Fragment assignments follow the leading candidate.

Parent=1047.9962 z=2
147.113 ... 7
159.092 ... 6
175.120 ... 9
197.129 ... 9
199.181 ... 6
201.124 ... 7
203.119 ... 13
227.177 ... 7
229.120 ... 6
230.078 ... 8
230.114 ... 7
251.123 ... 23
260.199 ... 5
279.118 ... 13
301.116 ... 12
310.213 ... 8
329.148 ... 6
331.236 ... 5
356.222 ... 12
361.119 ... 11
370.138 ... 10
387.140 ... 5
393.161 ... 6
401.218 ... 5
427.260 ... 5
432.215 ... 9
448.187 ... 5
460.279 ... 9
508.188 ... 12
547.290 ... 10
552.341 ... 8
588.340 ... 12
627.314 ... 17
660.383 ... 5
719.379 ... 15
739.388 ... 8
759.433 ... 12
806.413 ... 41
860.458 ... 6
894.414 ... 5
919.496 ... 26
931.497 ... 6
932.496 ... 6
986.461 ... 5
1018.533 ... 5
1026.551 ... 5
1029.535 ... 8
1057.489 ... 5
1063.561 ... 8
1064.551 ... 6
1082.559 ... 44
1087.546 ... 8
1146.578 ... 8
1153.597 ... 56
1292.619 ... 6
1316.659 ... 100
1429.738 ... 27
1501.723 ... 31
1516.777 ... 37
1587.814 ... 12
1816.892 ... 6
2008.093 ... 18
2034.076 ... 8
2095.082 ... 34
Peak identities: y1 147.113, y2 260.199, y3 331.236, y4 460.279, y5 588.340, y6 719.379, y7 806.413, y8 919.496, y9 1082.559, y10 1153.597, y11 1316.659, y12 1429.738, y13 1516.777, y14 1587.814, y16 1816.892, b2 279.118, b3 393.161, b4 508.188, y9-H2O 1064.551, a2 251.123, SI internal 201.124, ND internal 230.078, NDA internal 301.116, QEA internal 329.148, MND internal 361.119
Proposed peptide: FMNDASIYAYLSMQEAIK (99%)
PTMs: none
Molecular formula: C94H143N21O29S2
Calculated monoisotopic mass: 2093.9802 Da
Precursor mass error: -1.1 ppm
Explained intensity: 59%
Bonds covered: 16 of 17
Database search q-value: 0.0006
Residues whose order the peaks leave open: F1-M2

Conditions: Taxonomy: Enterobacter cloacae. Sample details: strain: ATCC 23355; material: cell lysate; extract: streptavidin enrichment of click-labelled proteins. Digested with trypsin. The spectra were recorded on Q Exactive Plus. Where isotope peaks gave a fragment's charge, it was converted to its singly charged m/z.